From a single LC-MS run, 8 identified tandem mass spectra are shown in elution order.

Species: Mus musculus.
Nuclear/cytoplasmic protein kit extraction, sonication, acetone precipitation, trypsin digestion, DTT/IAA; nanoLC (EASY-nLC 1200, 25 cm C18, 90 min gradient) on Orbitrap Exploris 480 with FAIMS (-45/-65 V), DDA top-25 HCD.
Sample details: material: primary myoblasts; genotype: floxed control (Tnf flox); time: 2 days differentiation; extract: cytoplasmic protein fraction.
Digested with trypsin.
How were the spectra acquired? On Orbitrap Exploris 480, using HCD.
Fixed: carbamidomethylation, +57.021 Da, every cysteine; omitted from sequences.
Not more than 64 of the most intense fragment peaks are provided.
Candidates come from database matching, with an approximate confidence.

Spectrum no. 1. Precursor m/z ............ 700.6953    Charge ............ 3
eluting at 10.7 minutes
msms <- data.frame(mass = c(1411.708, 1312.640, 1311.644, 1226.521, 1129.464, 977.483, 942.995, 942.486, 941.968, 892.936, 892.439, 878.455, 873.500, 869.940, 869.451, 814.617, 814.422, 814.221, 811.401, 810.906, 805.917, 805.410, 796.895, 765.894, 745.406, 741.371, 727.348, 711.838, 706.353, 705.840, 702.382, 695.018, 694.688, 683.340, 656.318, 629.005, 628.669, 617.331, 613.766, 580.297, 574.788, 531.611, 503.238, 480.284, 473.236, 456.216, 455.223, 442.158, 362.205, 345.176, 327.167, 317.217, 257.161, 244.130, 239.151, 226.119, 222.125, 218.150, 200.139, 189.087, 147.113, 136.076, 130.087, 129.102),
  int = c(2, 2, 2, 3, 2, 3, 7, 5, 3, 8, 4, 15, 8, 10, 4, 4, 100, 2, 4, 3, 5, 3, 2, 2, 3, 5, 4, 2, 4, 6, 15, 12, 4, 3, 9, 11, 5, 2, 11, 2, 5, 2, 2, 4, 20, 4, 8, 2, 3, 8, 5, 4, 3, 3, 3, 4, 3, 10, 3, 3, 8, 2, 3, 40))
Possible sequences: {"TDKQPAQRPSHCTIYVAK": "good, 90%"}
Calculated mass: 2099.0582 Da | Precursor error: +2.8 ppm | Explained intensity: 74% | Taxon: Mus musculus | Precursor neutral mass: 2099.064 Da
Assignments:
129.102	y1-H2O
130.087	y1-NH3
136.076	Imm-Y
147.113	y1
189.087	a2
200.139	y2-H2O
218.150	y2
226.119	int QP
244.130	int DK
257.161	int KQ
317.217	y3
327.167	b3-H2O
345.176	b3
455.223	b4-H2O
456.216	b4-NH3
473.236	b4
480.284	y4
628.669	y16+++
629.005	y16+++ iso1
694.688	parent-H2O+++
695.018	parent-NH3+++
765.894	y13++
805.410	y14-H2O++
805.917	y14-NH3++
810.906	b14++
811.401	b14++ iso1
814.422	y14++
869.451	y15-H2O++
869.940	y15-NH3++
878.455	y15++
892.439	b15++
892.936	b15++ iso1
941.968	b16++
942.486	y16++
942.995	y16++ iso1
977.483	b17++

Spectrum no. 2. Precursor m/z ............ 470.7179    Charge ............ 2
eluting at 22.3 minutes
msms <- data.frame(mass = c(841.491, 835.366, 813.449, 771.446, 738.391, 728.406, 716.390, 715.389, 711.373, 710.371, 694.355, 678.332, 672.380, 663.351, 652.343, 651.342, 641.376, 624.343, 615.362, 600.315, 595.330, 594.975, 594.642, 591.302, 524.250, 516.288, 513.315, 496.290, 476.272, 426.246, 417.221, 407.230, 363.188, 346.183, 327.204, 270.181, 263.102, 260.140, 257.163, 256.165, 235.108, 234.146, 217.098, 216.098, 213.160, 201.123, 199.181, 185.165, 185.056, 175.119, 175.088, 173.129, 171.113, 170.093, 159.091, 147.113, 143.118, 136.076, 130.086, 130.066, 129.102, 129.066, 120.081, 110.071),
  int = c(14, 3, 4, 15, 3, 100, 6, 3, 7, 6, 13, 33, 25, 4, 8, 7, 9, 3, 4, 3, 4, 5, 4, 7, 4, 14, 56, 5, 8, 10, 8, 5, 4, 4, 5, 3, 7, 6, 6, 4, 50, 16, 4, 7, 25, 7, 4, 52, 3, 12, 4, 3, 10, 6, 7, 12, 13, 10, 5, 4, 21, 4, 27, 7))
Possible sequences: {"DFSDIESK": "firm, 99%"}
Calculated mass: 939.4185 Da | Precursor error: +2.9 ppm | Explained intensity: 25% | Taxon: Mus musculus | Precursor neutral mass: 939.421 Da
Assignments:
120.081	Imm-F
129.102	y1-H2O
130.086	y1-NH3
147.113	y1
234.146	y2
235.108	a2
263.102	b2
363.188	y3
476.272	y4
591.302	y5
678.332	y6
Another precursor seems to contribute: AVVGVVAGGGR (2+, m/z 471.28): b2 171.113, y1 175.119, b3 270.181, b4 327.204, y4 346.183, y5 417.221, y6 516.288, y7 615.362, y8 672.380, y9 771.446

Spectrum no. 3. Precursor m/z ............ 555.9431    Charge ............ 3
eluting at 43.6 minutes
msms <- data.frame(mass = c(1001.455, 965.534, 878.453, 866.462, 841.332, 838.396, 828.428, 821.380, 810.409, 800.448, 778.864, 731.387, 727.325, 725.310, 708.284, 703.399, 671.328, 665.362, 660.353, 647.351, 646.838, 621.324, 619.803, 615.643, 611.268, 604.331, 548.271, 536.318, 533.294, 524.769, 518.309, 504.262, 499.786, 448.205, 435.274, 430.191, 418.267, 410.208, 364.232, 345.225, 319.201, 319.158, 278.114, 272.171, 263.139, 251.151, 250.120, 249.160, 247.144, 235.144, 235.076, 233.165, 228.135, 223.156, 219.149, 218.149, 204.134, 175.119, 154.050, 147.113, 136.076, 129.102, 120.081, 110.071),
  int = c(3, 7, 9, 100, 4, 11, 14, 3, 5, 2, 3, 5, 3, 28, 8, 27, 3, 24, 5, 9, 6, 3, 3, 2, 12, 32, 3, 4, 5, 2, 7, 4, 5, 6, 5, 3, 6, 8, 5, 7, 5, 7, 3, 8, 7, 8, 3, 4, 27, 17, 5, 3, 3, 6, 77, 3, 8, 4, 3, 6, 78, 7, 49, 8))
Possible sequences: {"HIIATEYLNYEDGK": "firm, 99%"}
Calculated mass: 1664.8046 Da | Precursor error: +1.7 ppm | Explained intensity: 36% | Taxon: Mus musculus | Precursor neutral mass: 1664.807 Da
Assignments:
110.071	Imm-H
129.102	y1-H2O
136.076	Imm-Y
147.113	y1
204.134	y2
223.156	a2
251.151	b2
319.158	y3
364.232	b3
430.191	y4-H2O
435.274	b4
448.205	y4
518.309	b5-H2O
536.318	b5
611.268	y5
647.351	b6-H2O
665.362	b6
708.284	y6-NH3
725.310	y6
810.409	b7-H2O
828.428	b7
838.396	y7
1001.455	y8
Another precursor seems to contribute: FVYVADVTAK (2+, m/z 556.80): y2 218.149, b2 247.144, b3 410.208, y4 418.267, y5 533.294, y6 604.331, y7 703.399, y8 866.462, y9 965.534

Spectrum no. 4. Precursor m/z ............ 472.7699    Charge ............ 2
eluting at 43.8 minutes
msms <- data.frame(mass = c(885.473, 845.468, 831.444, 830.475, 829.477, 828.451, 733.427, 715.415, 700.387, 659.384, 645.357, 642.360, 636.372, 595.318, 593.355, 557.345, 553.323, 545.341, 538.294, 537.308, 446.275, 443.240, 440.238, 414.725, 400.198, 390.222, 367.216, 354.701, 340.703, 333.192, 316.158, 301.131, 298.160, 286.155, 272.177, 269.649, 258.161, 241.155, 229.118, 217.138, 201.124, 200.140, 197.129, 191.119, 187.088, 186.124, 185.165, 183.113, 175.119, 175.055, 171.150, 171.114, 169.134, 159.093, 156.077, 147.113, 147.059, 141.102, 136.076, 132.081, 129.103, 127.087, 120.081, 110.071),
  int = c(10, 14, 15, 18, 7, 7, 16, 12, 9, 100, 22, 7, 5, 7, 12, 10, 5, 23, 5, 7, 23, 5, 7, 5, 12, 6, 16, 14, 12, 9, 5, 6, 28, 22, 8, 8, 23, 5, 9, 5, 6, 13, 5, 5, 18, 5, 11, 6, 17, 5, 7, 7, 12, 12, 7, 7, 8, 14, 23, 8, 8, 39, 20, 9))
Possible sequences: {"VWNVITGR": "firm, 99%"}
Calculated mass: 943.5240 Da | Precursor error: +1.4 ppm | Explained intensity: 34% | Taxon: Mus musculus | Precursor neutral mass: 943.525 Da
Assignments:
159.093	Imm-W
175.119	y1
258.161	a2
286.155	b2
316.158	y3-NH3
333.192	y3
400.198	b3
414.725	y7-NH3++
446.275	y4
545.341	y5
642.360	y6-NH3
659.384	y6
845.468	y7

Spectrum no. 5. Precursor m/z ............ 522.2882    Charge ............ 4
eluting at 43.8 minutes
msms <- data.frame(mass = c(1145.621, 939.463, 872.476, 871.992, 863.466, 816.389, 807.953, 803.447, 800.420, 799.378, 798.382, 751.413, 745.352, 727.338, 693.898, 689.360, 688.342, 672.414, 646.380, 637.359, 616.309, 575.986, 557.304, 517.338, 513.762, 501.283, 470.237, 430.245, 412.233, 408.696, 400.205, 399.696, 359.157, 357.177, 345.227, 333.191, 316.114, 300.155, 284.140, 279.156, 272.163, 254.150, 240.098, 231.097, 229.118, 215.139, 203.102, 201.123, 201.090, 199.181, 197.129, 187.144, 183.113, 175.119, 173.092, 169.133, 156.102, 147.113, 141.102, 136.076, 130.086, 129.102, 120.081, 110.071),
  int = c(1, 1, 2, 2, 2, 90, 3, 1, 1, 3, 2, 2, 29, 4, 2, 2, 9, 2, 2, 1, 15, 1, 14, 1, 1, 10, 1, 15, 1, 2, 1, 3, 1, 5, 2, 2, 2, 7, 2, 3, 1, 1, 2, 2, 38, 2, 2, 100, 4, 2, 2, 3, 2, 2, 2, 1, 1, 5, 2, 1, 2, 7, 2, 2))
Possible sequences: {"LTEQLDLKEEQIEELKK": "good, 90%"}
Calculated mass: 2085.1205 Da | Precursor error: +1.5 ppm | Explained intensity: 11% | Taxon: Mus musculus | Precursor neutral mass: 2085.124 Da
Assignments:
129.102	y1-H2O
130.086	y1-NH3
147.113	y1
187.144	a2
197.129	b2-H2O
215.139	b2
501.283	y12+++
517.338	y4
637.359	y10++
646.380	y5
693.898	y11++
751.413	y12++
807.953	y13++
863.466	y14-NH3++
871.992	y14++
1145.621	y9
Another precursor seems to contribute: DLAEDAPWK (2+, m/z 522.75): b2 229.118, b3 300.155, y2 333.191, y3 430.245, y5 616.309, y6 745.352, y7 816.389

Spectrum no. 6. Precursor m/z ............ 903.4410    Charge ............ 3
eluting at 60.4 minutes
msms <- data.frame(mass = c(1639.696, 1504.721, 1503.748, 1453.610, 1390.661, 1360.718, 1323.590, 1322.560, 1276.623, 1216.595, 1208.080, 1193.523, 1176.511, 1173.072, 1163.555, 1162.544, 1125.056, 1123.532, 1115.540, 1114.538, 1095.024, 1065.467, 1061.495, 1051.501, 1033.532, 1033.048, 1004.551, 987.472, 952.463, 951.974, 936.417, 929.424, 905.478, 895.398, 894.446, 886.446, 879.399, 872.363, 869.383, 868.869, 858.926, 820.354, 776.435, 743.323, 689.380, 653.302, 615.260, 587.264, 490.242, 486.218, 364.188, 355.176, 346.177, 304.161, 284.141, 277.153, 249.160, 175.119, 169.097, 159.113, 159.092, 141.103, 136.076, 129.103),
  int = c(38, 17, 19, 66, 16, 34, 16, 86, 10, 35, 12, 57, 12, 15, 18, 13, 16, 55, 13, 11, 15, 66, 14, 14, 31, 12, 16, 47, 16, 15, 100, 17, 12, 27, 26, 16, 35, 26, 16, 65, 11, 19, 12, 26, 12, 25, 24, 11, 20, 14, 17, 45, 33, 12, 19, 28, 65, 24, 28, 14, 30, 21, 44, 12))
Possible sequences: {"YISVGSQADANVIDLTGDDKDDLQR": "firm, 99%"}
Calculated mass: 2707.2937 Da | Precursor error: +2.8 ppm | Explained intensity: 32% | Taxon: Mus musculus | Precursor neutral mass: 2707.301 Da
Assignments:
136.076	Imm-Y
175.119	y1
249.160	a2
277.153	b2
346.177	b3-H2O
364.188	b3
858.926	y15++
894.446	y16++
951.974	y17++
987.472	y18++
1051.501	y19++
1061.495	y9
1095.024	y20++
1114.538	y21-H2O++
1123.532	y21++
1162.544	y10
1163.555	y10 iso1
1173.072	y22++
1208.080	y23-NH3++
1216.595	y23++
1390.661	y12
1503.748	y13
Another precursor seems to contribute: APWMEQEGPEYWER (2+, m/z 904.39): b2 169.097, y2 304.161, b3 355.176, b4 486.218, y3 490.242, b5 615.260, b6 743.323, b7 872.363, y6 879.399, y8 1065.467, y9 1193.523, y11 1453.610, y12 1639.696

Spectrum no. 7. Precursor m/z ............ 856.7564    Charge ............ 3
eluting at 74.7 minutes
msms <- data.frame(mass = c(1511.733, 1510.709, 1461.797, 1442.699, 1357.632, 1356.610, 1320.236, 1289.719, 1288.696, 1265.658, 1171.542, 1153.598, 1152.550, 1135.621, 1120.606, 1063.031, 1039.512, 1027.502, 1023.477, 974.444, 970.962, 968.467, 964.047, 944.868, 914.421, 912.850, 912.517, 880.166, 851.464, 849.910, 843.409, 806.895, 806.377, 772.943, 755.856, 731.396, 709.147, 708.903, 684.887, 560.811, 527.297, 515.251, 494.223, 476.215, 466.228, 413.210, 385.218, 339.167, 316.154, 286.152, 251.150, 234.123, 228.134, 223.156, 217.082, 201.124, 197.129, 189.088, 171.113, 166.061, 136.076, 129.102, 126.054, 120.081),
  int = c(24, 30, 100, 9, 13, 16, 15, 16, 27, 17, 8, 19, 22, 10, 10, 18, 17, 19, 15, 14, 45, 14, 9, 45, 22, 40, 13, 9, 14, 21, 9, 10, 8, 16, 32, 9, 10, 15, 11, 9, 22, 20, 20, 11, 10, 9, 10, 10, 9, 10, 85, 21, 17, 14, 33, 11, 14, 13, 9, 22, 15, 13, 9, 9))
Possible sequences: {"SEVQAIIESTPELDMDKDLSGYK": "good, 90%"}
Calculated mass: 2567.2313 Da | Precursor error: +6.3 ppm | Explained intensity: 26% | Taxon: Mus musculus | Precursor neutral mass: 2567.247 Da
Assignments:
129.102	y1-H2O
136.076	Imm-Y
189.088	a2
217.082	b2
316.154	b3
515.251	b5
755.856	y13++
806.377	y14++
849.910	y15++
914.421	y16++
970.962	y17++
1027.502	y18++
1063.031	y19++
1171.542	y10
1510.709	y13

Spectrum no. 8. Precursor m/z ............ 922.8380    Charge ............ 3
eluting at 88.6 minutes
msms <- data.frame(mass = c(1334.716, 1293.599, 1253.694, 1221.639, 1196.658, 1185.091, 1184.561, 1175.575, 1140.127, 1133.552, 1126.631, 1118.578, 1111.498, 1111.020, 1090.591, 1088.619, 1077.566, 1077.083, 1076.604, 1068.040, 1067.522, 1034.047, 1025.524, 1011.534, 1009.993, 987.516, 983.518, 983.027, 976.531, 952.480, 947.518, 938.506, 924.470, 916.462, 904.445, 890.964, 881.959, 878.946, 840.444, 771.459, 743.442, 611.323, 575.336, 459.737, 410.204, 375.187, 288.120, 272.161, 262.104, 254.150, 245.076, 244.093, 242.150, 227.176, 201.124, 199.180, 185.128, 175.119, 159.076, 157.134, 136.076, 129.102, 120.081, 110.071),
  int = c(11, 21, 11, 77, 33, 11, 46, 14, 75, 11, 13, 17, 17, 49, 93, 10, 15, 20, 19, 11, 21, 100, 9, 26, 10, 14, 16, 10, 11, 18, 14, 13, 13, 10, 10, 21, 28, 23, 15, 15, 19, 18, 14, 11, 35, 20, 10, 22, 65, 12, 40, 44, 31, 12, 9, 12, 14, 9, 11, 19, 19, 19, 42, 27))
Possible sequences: {"KIVTYAGELLLQGVHDDVDIVLLQD": "good, 90%"}
Calculated mass: 2765.4851 Da | Precursor error: +2.5 ppm | Explained intensity: 39% | Taxon: Mus musculus | Precursor neutral mass: 2765.492 Da
Assignments:
110.071	Imm-H
136.076	Imm-Y
244.093	y2-H2O
245.076	y2-NH3
262.104	y2
375.187	y3
743.442	b14++
976.531	b18++
1011.534	y9-H2O
1025.524	b19-NH3++
1034.047	b19++
1088.619	b10
1090.591	b20++
1140.127	b21++
1196.658	b22++